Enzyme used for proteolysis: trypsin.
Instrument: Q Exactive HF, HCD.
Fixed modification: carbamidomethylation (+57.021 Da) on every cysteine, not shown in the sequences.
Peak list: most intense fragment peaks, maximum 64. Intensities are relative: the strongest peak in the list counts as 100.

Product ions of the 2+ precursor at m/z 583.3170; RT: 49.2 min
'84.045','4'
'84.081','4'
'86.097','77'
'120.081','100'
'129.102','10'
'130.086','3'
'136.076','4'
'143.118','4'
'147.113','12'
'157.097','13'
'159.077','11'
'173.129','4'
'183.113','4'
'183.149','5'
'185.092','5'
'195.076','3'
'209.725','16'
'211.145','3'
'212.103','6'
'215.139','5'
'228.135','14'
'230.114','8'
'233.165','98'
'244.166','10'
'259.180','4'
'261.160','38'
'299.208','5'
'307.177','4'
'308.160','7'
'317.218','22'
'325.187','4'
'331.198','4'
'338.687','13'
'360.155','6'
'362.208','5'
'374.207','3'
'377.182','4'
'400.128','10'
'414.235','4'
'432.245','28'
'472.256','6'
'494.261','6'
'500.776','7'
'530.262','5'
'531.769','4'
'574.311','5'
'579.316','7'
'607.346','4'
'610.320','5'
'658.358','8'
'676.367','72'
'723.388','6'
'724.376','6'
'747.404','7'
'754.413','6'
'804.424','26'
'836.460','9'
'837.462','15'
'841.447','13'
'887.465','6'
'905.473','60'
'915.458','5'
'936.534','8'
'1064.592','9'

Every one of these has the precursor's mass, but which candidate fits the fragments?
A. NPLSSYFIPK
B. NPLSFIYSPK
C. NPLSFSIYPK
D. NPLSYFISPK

Candidate B. The counts of b and y ions that match are 6 for A, 9 for B, 7 for C and 7 for D.

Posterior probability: 99%
Annotated peaks:
K-17 immonium	84.081
L/I immonium	86.097
F immonium	120.081
y1-18	129.102
y1-17	130.086
Y immonium	136.076
y1	147.113
b2-17	195.076
b2	212.103
y2	244.166
b3-18	307.177
b3-17	308.160
b3	325.187
y3	331.198
y4	494.261
precursor-18^2+	574.311
y5	607.346
y6	754.413
y7	841.447